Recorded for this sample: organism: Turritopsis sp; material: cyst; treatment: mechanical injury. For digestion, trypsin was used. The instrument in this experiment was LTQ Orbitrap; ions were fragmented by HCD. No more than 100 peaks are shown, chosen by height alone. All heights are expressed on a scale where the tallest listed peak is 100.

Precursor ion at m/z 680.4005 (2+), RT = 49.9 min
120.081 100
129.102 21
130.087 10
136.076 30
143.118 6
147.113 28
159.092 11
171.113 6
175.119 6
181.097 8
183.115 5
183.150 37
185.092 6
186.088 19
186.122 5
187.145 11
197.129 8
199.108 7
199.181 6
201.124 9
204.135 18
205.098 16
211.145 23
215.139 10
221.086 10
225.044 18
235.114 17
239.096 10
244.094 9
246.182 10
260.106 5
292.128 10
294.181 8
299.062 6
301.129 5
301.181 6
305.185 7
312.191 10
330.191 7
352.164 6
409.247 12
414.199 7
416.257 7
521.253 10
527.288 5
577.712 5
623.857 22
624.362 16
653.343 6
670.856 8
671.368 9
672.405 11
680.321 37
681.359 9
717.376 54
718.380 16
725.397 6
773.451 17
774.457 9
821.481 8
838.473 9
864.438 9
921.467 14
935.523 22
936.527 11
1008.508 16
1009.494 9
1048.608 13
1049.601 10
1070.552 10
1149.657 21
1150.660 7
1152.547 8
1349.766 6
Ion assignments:
y1: 147.113
y2: 246.182
y3: 409.247
y7: 821.481
y8: 935.523
y9: 1048.608
y10: 1149.657
y11(2+): 623.857
b2: 211.145
b3: 312.191
b8: 838.473
y1-H2O: 129.102
y1-NH3: 130.087
b3-H2O: 294.181
a2: 183.150
INGE internal: 414.199
imm Y: 136.076
y11(2+) iso1: 624.362
y8 iso1: 936.527
y10 iso1: 1150.660
Likeliest peptide: LPTINGELIYVK
How sure: firm
Formula: C64H106N14O18; Theoretical neutral mass: 1358.7810 Da; Precursor error: +4.0 ppm; Intensity explained: 33%; Bond coverage: 9 of 11; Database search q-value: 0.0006; Neutral mass: 1358.786 Da; Stretches of unproven order: G6-L8